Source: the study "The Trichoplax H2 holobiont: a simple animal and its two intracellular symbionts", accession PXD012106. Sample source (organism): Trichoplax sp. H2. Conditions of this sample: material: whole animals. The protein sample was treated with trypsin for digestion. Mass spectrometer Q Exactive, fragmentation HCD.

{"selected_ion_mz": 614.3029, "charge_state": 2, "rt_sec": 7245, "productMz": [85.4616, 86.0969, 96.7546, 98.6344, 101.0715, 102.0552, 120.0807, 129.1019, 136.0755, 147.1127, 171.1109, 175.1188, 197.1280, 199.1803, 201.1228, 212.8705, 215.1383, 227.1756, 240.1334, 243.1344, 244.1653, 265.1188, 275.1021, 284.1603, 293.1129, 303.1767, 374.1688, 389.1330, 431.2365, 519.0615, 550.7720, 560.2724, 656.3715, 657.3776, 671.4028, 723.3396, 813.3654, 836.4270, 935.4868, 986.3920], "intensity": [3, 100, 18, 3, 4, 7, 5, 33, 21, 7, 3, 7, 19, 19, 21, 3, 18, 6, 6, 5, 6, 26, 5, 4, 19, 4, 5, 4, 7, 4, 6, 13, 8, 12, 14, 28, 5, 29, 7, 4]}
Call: EYVLYEQGAR
Probability: 0.99
Formula: C55H82N14O18 | Calculated monoisotopic mass: 1226.5932 Da | Backbone bonds with an ion: 7 of 9 | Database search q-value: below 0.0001 | Protein: Isopropylmalate dehydrogenase-like domain-containing protein (TRIADDRAFT_31316, B3S973) | Observed mass: 1226.591 Da | Residues the ladder does not order: E1-Y2, G8-A9
Peaks accounted for: 175.1188 (y1+), 303.1767 (y3+), 431.2365 (y4+), 560.2724 (y5+), 723.3396 (y6+), 836.4270 (y7+), 935.4868 (y8+), 293.1129 (b2+), 275.1021 (b2-H2O+), 374.1688 (b3-H2O+), 102.0552 (a1+), 265.1188 (a2+), 86.0969 (imm(L/I)), 101.0715 (imm(Q)), 136.0755 (imm(Y))